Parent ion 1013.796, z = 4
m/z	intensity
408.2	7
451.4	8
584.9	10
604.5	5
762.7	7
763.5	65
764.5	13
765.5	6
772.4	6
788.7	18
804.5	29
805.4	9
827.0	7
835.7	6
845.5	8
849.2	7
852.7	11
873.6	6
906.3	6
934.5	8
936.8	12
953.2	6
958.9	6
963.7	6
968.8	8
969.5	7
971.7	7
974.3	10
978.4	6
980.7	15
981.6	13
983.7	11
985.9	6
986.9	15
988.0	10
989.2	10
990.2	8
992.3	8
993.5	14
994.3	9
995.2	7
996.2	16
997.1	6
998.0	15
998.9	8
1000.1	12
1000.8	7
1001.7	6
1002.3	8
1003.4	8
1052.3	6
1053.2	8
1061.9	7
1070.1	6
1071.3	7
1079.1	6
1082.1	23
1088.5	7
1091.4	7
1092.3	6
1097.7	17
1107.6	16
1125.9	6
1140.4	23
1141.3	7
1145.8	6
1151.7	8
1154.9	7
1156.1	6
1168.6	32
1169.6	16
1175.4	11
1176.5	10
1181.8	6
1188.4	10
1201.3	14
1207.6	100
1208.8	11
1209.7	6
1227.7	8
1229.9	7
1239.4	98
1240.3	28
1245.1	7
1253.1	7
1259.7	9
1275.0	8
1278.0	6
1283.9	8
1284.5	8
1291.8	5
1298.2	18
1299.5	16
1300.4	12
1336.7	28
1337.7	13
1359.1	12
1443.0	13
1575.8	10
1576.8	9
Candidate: [TMTpro]-MPEAAPPVAPAPAAPTPAAPAPAPSWPLSSSVPSQK[TMTpro] [90%]
Explained intensity: 38%
Precursor neutral mass: 4051.155 Da
Stretches of unproven order: M1-A5, P6-V8, P10-A11, P12-A13, P15-T16, P17-A18, A19-A21, P22-A23, P24-V32, P33-Q35
Explained peaks:
| m/z | ion |
|---|---|
| 408.2 | a1 |
| 451.4 | y1 |
| 763.5 | y4 |
| 764.5 | y4 isotope |
| 804.5 | b5 |
| 805.4 | b5 isotope |
| 845.5 | y5-NH3 |
| 852.7 | y13(2+) |
| 936.8 | y15(2+) |
| 971.7 | b18(2+) |
| 1082.1 | b21-H2O(2+) |
| 1097.7 | b8 |
| 1140.4 | y20(2+) |
| 1168.6 | b9 |
| 1169.6 | b9 isotope |
| 1175.4 | b23(2+) |
| 1239.4 | y22(2+) |
| 1275.0 | y23(2+) |
| 1336.7 | b11 |
| 1337.7 | b11 isotope |
| 1359.1 | y25(2+) |
| 1443.0 | y27(2+) |
| 1575.8 | b14 |

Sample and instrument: The sample was prepared from Homo sapiens. Sample conditions: strain: HEK293T; material: cultured cells; extract: AHA-labelled newly synthesized proteins, streptavidin enrichment. The protein sample was treated with trypsin for digestion. The peptide ions were fragmented by CID; the mass spectrometer was Orbitrap Fusion Lumos. MS2 resolution: low (0.5 m/z tolerance).